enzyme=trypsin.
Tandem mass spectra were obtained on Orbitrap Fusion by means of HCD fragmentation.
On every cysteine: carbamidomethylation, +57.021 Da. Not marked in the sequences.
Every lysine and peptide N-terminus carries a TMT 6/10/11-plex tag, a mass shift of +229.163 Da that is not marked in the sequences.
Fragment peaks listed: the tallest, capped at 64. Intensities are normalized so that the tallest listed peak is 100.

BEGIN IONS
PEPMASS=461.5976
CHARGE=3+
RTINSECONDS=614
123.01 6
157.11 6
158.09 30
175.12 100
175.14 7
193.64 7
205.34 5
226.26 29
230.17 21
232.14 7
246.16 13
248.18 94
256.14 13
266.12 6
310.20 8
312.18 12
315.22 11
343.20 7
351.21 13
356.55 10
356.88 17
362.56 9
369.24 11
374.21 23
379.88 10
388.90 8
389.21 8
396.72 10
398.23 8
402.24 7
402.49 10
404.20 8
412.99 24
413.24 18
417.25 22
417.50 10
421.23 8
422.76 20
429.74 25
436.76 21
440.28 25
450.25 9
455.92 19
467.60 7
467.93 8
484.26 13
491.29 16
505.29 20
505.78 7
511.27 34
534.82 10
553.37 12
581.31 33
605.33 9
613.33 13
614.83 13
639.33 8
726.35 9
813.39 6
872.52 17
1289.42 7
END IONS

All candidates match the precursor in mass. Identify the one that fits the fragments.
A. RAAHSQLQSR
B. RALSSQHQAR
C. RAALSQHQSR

Option: B; peptide: RALSSQHQAR. Matching the b and y ions to the spectrum gives 2 for A, 12 for B and 2 for C.

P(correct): 0.99
Peak annotations: 157.11 = y1-18, 158.09 = y1-17, 175.12 = y1, 193.64 = b1^2, 230.17 = cleaved tag, 246.16 = y2, 256.14 = y4^2, 374.21 = y3, 436.76 = b6^2, 440.28 = b2-17, 455.92 = precursor-17^3, 505.29 = b7^2, 511.27 = y4, 553.37 = b3-17, 639.33 = y5, 726.35 = y6, 813.39 = y7, 872.52 = b6